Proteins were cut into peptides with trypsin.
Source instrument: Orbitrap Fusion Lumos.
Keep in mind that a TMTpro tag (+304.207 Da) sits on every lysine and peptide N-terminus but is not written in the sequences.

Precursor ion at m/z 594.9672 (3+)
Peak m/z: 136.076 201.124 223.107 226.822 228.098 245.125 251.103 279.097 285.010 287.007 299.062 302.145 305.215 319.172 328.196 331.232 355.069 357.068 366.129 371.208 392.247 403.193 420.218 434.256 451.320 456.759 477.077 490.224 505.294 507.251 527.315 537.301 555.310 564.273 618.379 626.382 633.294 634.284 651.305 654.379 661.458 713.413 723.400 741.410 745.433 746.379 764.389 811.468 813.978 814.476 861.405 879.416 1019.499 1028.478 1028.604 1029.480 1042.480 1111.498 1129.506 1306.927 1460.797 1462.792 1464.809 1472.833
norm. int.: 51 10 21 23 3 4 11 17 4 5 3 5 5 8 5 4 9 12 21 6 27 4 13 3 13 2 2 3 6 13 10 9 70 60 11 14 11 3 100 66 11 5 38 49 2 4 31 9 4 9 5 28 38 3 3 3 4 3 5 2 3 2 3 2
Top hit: SYVSYDLSGSTGSR, 0.99
Mods: only the fixed ones
Chemical formula: C70[13C]7H120N18[15N]2O28
Error: +2.3 ppm
Intensity explained: 82%
Bonds covered: 11 of 13
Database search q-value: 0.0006
Taxon: Bdellovibrio bacteriovorus
Order not fixed by the main ion series: G12-R14
Annotation: {"651.305": "y7", "555.310": "b2", "654.379": "b3", "564.273": "y6", "136.076": "Y immonium", "741.410": "b4", "1019.499": "b6", "723.400": "b4-H2O", "764.389": "y8", "879.416": "y9", "392.247": "b1", "366.129": "int SYD", "223.107": "int SY-CO", "279.097": "int YD", "626.382": "a3", "507.251": "y5", "420.218": "y4", "251.103": "int SY", "633.294": "y7-H2O", "527.315": "a2", "201.124": "int LS", "537.301": "b2-H2O", "319.172": "y3", "861.405": "y9-H2O", "305.215": "intact tag", "713.413": "a4", "302.145": "y3-NH3", "1129.506": "y11", "245.125": "y2-NH3", "746.379": "y8-H2O", "403.193": "y4-NH3", "1042.480": "y10", "490.224": "y5-NH3", "634.284": "y7-NH3", "1111.498": "y11-H2O"}